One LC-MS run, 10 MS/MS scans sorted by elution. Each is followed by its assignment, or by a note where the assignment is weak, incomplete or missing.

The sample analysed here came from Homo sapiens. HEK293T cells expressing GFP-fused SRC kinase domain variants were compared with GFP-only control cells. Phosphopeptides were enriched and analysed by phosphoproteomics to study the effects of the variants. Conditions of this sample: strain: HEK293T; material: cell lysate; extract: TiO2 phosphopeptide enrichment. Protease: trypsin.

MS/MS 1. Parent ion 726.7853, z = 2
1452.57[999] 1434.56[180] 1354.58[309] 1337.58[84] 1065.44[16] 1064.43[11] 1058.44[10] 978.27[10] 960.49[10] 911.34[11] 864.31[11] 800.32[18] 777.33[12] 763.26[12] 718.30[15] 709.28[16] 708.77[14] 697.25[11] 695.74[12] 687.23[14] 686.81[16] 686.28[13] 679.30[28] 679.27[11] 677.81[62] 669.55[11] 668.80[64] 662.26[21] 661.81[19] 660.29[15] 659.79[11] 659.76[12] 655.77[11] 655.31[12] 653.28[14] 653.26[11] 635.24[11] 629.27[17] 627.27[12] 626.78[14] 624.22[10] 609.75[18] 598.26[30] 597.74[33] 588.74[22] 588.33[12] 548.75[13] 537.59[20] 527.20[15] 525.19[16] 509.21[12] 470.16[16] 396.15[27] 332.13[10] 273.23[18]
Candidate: EEHEQNDS[Phospho]ISGK (about even, 60%); else EEHEQNDSIS[Phospho]GK (less likely, 30%)
Same sequence; the site is what is uncertain.
Protein match: PHD finger protein 3 (PHF3, Q92576); Position in protein: 292-303; Protein's organism: Homo sapiens
Fragment matches (best match):
396.15: b3
525.19: b4
548.75: y10-H3PO4++
588.74: y10-H2O++
597.74: y10++
635.24: b5-H2O
653.26: b5
662.26: y11++
686.28: y6
800.32: y7
864.31: b7-H2O
911.34: y8-NH3
1064.43: b9-H3PO4
1452.57: precursor

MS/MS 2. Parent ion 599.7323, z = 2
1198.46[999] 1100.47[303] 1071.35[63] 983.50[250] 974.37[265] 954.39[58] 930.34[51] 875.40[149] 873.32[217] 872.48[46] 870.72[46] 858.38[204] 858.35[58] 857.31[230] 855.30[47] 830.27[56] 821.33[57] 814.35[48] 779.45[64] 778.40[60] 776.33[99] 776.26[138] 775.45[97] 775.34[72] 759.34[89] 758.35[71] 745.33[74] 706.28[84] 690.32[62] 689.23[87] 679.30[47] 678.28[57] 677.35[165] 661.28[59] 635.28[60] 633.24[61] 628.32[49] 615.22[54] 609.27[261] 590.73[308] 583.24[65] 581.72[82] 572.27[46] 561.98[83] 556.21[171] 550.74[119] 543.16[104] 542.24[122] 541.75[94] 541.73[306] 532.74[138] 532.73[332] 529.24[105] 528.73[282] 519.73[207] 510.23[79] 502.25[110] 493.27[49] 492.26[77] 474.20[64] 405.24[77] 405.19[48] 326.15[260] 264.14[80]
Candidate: SHTPS[Phospho]PTS[Phospho]PK (about even, 50%); else SHTPSPT[Phospho]S[Phospho]PK (about even, 45%)
Same sequence; the site is what is uncertain.
Protein match: Adenylyl cyclase-associated protein 2 (CAP2, P40123); Position in protein: 305-314; Protein's organism: Homo sapiens
Fragment matches (best match):
326.15: b3
405.19: b4-H2O
550.74: precursor-H3PO4++
556.21: y9++
590.73: precursor-H2O++
609.27: y5
678.28: y6-H3PO4
690.32: b7-H3PO4
775.34: y7-H3PO4
776.26: y6
857.31: b8-H3PO4
873.32: y7
954.39: b9-H3PO4
974.37: y8
1198.46: precursor

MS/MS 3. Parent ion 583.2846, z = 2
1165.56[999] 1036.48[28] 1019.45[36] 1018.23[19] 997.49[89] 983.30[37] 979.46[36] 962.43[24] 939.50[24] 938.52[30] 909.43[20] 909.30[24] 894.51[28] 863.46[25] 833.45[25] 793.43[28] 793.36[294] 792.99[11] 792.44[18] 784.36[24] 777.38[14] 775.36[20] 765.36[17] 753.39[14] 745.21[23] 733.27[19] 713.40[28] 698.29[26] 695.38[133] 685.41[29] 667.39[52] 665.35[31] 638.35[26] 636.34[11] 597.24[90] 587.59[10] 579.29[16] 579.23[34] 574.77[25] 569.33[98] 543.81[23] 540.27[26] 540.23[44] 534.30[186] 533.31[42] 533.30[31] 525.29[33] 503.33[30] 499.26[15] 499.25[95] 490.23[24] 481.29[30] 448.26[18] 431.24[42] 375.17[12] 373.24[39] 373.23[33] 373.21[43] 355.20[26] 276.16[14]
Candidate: SVSRS[Phospho]PVPEK (more likely than not, 75%); else SVS[Phospho]RSPVPEK (less likely, 20%)
Same sequence; the site is what is uncertain.
Protein match: Serine/arginine-rich splicing factor 5 (SRSF5, Q13243); Position in protein: 229-238; Protein's organism: Homo sapiens
Fragment matches (best match):
276.16: y2
355.20: y3-H2O
373.21: y3
490.23: y8++
499.26: b5-H3PO4
534.30: precursor-H3PO4++
569.33: y5
574.77: precursor-NH3++
579.23: b5-H2O
597.24: b5
638.35: y6-H3PO4
695.38: b7-H3PO4
775.36: b7-H2O
792.44: b8-H3PO4
793.36: b7
962.43: y8-NH3
979.46: y8
1019.45: b9
1165.56: precursor

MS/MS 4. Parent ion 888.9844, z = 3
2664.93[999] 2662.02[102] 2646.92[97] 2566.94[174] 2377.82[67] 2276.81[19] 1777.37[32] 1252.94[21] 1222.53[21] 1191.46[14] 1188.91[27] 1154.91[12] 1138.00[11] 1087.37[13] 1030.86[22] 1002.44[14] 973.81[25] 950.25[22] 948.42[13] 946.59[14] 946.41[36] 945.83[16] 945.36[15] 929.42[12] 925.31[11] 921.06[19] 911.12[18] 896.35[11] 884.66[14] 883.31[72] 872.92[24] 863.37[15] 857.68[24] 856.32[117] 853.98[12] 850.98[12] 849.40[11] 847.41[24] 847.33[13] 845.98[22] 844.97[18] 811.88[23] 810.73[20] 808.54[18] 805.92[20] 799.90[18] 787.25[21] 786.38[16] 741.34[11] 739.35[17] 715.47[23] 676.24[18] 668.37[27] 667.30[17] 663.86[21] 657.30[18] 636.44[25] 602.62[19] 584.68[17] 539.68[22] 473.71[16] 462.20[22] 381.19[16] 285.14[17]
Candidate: C[Carbamidomethyl]QTAEADS[Phospho]ES[Phospho]DHEVPEPESEMK (about even, 40%); else C[Carbamidomethyl]QT[Phospho]AEADSES[Phospho]DHEVPEPESEMK (less likely, 10%); else C[Carbamidomethyl]QT[Phospho]AEADS[Phospho]ESDHEVPEPESEMK (less likely, 10%); else none of these (about even, 40%)
Same sequence; the site is what is uncertain.
Fragment matches (best match):
473.71: y8++
810.73: b13++
856.32: precursor-H3PO4+++
883.31: precursor-NH3+++
896.35: y15-H3PO4++
946.41: y8
1188.91: y20++
1252.94: y21++
2664.93: precursor

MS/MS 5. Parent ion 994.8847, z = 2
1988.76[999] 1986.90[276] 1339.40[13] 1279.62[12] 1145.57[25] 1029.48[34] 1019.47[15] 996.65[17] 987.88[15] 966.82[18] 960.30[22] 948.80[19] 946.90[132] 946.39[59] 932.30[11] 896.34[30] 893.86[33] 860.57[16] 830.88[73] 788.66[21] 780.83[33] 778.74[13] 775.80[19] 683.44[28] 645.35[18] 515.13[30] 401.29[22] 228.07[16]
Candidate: SDY[Phospho]S[Phospho]PHISC[Carbamidomethyl]HDELLR (more likely than not, 75%); else S[Phospho]DYS[Phospho]PHISC[Carbamidomethyl]HDELLR (less likely, 10%); else none of these (less likely, 15%)
Same sequence; the site is what is uncertain.
Protein match: Zinc finger protein 318 (ZNF318, Q5VUA4); Position in protein: 234-248; Protein's organism: Homo sapiens
Fragment matches (best match):
401.29: y3
515.13: b4-H3PO4
645.35: y5
893.86: y13++
932.30: a7
960.30: b7
1029.48: y8
1279.62: y10
1988.76: precursor

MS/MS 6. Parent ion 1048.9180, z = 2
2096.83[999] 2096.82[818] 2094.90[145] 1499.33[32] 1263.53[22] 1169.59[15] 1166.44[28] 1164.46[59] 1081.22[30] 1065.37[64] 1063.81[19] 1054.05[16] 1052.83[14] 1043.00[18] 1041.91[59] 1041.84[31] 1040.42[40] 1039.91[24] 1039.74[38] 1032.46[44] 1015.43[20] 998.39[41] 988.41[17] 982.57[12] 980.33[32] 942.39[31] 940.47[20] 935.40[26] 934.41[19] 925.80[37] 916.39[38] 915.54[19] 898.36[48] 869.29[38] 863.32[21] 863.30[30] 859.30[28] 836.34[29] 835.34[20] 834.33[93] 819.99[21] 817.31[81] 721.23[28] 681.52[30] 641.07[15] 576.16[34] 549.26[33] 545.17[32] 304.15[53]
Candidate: TDM[Oxidation]DNQIVVS[Phospho]DYAQMDR (about even, 50%); else TDM[Oxidation]DNQIVVSDY[Phospho]AQMDR (about even, 40%)
Same sequence; the site is what is uncertain.
Protein match: T-complex protein 1 subunit delta (CCT4, P50991); Position in protein: 258-274; Protein's organism: Homo sapiens
Fragment matches (best match):
576.16: b5-NH3
721.23: b6
817.31: b7-NH3
834.33: b7
898.36: y7
916.39: b8-NH3
998.39: y16++
1015.43: b9-NH3
1032.46: b9
1039.91: precursor-H2O++
1040.42: precursor-NH3++
1065.37: y8
1164.46: y9
1263.53: y10
2096.82: precursor

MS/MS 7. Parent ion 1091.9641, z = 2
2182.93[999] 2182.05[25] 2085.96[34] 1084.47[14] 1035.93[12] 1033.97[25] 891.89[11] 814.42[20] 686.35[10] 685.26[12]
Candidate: LSEAVWQPEEHYSSS[Phospho]PEK (less likely, 35%); else LSEAVWQPEEHYSS[Phospho]SPEK (less likely, 10%); else LSEAVWQPEEHYS[Phospho]SSPEK (less likely, 10%); else LSEAVWQPEEHY[Phospho]SSSPEK (less likely, 5%); else none of these (about even, 40%)
Same sequence; the site is what is uncertain.
Fragment matches (best match):
685.26: y11++
686.35: b6
814.42: b7
891.89: y14++
2182.93: precursor

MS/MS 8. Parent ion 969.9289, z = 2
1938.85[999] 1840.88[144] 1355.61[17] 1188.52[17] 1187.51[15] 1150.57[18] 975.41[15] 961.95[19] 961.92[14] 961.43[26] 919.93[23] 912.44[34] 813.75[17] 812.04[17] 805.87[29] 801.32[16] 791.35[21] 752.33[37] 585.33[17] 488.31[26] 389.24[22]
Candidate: SLEVRS[Phospho]PEY[Phospho]TEVELK (more likely than not, 80%); else SLEVRS[Phospho]PEYT[Phospho]EVELK (less likely, 5%); else none of these (less likely, 15%)
Same sequence; the site is what is uncertain.
Protein match: RNA-binding protein 20 (RBM20, Q5T481); Position in protein: 1115-1129; Protein's organism: Homo sapiens
Fragment matches (best match):
389.24: y3
488.31: y4
585.33: b5
752.33: b6
791.35: b13-H3PO4++
961.43: y7
1187.51: y9
1188.52: y9 M+1
1938.85: precursor

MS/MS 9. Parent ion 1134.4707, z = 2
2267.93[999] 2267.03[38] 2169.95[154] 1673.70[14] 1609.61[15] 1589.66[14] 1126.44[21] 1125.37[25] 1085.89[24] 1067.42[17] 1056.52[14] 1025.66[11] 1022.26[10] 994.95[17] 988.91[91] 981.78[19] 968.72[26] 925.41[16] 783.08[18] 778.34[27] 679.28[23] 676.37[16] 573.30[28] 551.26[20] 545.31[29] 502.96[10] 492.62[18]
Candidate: YQPLAS[Phospho]TASDNDFVT[Phospho]PEPR (about even, 40%); else YQPLASTAS[Phospho]DNDFVT[Phospho]PEPR (less likely, 30%); else YQPLAST[Phospho]ASDNDFVT[Phospho]PEPR (less likely, 20%)
Same sequence; the site is what is uncertain.
Protein match: Condensin complex subunit 1 (NCAPD2, Q15021); Position in protein: 1325-1343; Protein's organism: Homo sapiens
Fragment matches (best match):
545.31: a5
573.30: b5
679.28: y5
778.34: y6
925.41: y7
988.91: y17++
1589.66: b14
2267.93: precursor

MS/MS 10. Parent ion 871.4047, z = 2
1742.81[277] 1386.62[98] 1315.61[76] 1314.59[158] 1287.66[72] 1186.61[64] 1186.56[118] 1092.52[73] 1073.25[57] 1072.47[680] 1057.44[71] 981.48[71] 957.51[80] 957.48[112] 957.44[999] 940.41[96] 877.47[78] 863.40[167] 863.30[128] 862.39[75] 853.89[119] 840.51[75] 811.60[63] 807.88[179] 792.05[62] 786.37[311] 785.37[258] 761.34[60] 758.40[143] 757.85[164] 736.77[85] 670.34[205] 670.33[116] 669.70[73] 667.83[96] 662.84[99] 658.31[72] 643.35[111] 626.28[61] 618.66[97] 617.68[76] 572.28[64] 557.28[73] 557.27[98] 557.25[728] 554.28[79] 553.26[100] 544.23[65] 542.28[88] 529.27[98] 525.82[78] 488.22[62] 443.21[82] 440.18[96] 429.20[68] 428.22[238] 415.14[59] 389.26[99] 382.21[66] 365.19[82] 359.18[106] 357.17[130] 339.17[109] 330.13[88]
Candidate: GAVEAELDPVEY[Phospho]TLR (highly likely, 95%)
Calculated monoisotopic mass: 1740.7971 Da; Bond coverage: 8 of 14; Protein match: Ribonuclease P protein subunit p20 (POP7, O75817); Position in protein: 9-23; Protein's organism: Homo sapiens
Fragment matches:
339.17: b4-H2O
357.17: b4
389.26: y3
428.22: b5
429.20: internal VEAE
443.21: internal EAEL
529.27: a6
557.25: b6
670.34: b7
757.85: y12++
761.34: y5
785.37: b8
862.39: precursor-H2O++
940.41: y7-NH3
957.44: y7
981.48: b10
1072.47: y8
1092.52: b11-H2O
1314.59: y10